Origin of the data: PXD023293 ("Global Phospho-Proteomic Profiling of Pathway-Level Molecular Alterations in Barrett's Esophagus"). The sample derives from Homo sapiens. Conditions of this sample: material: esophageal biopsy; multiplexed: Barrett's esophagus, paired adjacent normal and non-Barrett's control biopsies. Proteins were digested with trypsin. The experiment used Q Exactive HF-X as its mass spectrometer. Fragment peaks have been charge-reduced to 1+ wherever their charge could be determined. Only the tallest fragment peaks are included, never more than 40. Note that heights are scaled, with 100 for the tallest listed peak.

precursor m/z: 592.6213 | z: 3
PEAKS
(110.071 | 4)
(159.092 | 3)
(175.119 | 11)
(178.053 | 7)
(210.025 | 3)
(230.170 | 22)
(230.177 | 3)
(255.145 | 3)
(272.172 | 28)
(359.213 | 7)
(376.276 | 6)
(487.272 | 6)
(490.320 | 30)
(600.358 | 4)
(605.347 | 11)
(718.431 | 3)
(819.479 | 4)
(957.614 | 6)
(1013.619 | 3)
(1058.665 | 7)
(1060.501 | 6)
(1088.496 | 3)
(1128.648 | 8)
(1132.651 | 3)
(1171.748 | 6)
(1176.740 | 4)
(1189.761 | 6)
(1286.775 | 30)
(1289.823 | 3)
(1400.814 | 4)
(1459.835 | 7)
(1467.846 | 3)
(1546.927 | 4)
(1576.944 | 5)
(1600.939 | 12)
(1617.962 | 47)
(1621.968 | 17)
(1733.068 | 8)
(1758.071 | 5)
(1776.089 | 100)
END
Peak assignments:
175.119 → y1
272.172 → y2
1088.496 → b7
255.145 → y2-NH3
1060.501 → a7
159.092 → imm(W)
230.170 → whole tag
Call: [TMT6plex]-DRDNDGWLTSDPR, probability 60% or [TMT6plex]-ERDGNERDSSEPR, probability 15% or another sequence or form, probability 25%
The fragments do not clearly separate these candidates.